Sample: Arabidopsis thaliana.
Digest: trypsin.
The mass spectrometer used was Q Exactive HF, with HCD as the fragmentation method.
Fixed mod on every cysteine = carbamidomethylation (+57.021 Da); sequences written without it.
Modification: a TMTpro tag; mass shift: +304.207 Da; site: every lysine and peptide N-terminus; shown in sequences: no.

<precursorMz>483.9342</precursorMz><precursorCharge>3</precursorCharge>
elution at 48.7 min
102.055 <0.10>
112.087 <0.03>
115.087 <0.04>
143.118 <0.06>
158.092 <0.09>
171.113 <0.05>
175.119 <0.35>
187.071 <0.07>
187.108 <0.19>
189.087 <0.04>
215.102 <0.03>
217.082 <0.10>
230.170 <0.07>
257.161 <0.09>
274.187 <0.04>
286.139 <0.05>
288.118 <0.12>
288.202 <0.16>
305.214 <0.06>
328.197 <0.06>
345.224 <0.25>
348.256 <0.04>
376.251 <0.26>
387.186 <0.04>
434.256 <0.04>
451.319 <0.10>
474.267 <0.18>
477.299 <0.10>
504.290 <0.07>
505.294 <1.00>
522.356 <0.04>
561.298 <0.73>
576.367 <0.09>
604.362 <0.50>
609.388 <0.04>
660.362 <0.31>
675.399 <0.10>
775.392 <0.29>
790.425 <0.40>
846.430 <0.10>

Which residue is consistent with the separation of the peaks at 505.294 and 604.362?
A residue mass of 99.068, that of valine (V), matches the observed gap of 99.068.

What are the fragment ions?
175.12 y1+, 274.19 y2+, 345.22 y3+, 474.27 y4+, 561.30 y5+, 660.36 y6+, 775.39 y7+, 846.43 y8+, 376.25 b1+, 505.29 b2+, 604.36 b3+, 675.40 b4+, 790.43 b5+, 158.09 y1-NH3+, 257.16 y2-NH3+, 328.20 y3-NH3+, 348.26 a1+, 477.30 a2+, 576.37 a3+, 143.12 internal VA-CO, 171.11 internal VA, 187.07 internal AD, 187.11 internal VS, 189.09 internal SE-CO, 215.10 internal DV, 217.08 internal SE, 286.14 internal VAD, 288.12 internal SEA, 387.19 internal VSEA, 102.06 Imm-E, 112.09 Imm-R-NH3, 305.21 cleaved tag

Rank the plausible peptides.
AEVADVSEAVR (confidence 0.99)

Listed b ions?
b1, b2, b3, b4 and b5.

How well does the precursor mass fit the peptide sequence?
The theoretical value, m/z 483.9338, yields a relative error of +0.8 ppm.

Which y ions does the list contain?
y1, y2, y3, y4, y5, y6, y7 and y8.

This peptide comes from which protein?
Plastidial pyruvate kinase 1, chloroplastic (PKP1, Q9LIK0), residues 417 to 427 (other genes whose proteins hold it: 3).